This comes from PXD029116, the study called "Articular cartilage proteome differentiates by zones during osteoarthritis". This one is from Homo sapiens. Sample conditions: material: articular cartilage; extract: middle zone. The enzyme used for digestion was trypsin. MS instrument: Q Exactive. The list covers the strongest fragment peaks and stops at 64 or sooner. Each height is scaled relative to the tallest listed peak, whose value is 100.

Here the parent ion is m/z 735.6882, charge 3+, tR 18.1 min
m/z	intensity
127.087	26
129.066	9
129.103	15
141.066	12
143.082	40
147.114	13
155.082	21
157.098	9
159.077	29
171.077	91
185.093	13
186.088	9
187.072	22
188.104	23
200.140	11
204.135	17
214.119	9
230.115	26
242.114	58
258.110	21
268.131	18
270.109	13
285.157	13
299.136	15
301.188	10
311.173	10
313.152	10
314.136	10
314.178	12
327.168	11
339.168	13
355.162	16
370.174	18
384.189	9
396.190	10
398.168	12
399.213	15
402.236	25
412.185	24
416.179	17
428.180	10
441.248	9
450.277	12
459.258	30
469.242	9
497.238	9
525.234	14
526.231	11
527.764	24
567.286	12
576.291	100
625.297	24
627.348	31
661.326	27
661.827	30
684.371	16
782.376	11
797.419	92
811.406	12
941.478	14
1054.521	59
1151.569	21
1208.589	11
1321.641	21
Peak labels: y1 at 147.114 | y2 at 204.135 | y4 at 402.236 | y5 at 459.258 | y7 at 627.348 | y7 2+ at 314.178 | y8 at 684.371 | y9 at 797.419 | y9 2+ at 399.213 | y11 at 941.478 | y12 at 1054.521 | y12 2+ at 527.764 | y13 at 1151.569 | y13 2+ at 576.291 | y14 at 1208.589 | y15 at 1321.641 | y15 2+ at 661.326 | b2 at 187.072 | b5 at 416.179 | y1-H2O at 129.103 | y5-H2O at 441.248 | y13-H2O 2+ at 567.286 | b3-H2O at 270.109 | b5-H2O at 398.168 | b6-H2O at 497.238 | b8-H2O at 625.297 | a2 at 159.077 | internal GP-CO at 127.087 | internal GA at 129.066 | internal P(ox)G-CO at 143.082 | internal GP at 155.082 | internal VG at 157.098 | internal P(ox)G at 171.077 | internal AP(ox) at 185.093 | internal TGA at 230.115 | internal GAP(ox) at 242.114 | internal P(ox)GS at 258.110 | internal P(ox)GP at 268.131 | internal GAVG at 285.157 | internal GAP(ox)G at 299.136 | internal AP(ox)GA at 313.152 | internal AGPT at 327.168 | internal AP(ox)GP at 339.168 | internal P(ox)GAP(ox) at 355.162 | internal P(ox)GPAG at 396.190 | internal P(ox)GAP(ox)G at 412.185 | internal P(ox)GSP(ox)G at 428.180 | internal P(ox)GPP(ox)GS at 525.234 | y15 2+ isotope at 661.827
Best match: GETGAVGAP(ox)GAP(ox)GPP(ox)GSP(ox)GPAGPTGK
Confidence: moderate, 70%
Observed mass: 2204.043 Da